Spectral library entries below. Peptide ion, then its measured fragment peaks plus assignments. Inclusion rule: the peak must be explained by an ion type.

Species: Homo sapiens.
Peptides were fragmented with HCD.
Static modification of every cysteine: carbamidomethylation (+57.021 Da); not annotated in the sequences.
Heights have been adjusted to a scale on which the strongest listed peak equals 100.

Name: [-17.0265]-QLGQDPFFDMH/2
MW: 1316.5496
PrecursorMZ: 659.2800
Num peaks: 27
110.072 33 H immonium
120.081 42 F immonium
156.077 100 y1
185.093 4 internal DP-CO
186.087 83 internal GQ
197.128 26 a2
213.086 6 internal DP
217.133 52 internal PF-CO
225.123 49 b2
244.093 5 internal QD
245.129 25 internal PF
254.149 7 a3
269.107 23 y2-H2O
287.117 70 y2
299.171 62 internal LGQ
301.114 41 internal GQD
360.155 19 internal DPF
392.197 20 b4-H2O
397.173 16 y6(2+)
402.144 51 y3
410.206 7 b4
507.222 73 b5-H2O
525.229 27 b5
549.211 48 y4
696.281 17 y5
775.328 21 y6-H2O
793.334 73 y6
How sure: 0.99

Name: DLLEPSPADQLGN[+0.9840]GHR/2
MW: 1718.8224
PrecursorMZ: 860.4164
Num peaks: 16
175.118 18 y1
201.123 23 a2
229.118 57 b2
342.201 37 b3
369.200 25 y3
471.246 5 b4
533.254 33 y10(2+)
541.243 16 y5
625.298 50 y12(2+)
654.326 7 y6
680.816 13 y13-H2O(2+)
782.378 6 y7
897.416 12 y8
1065.502 31 y10
1152.539 6 y11
1249.589 100 y12
How sure: 0.99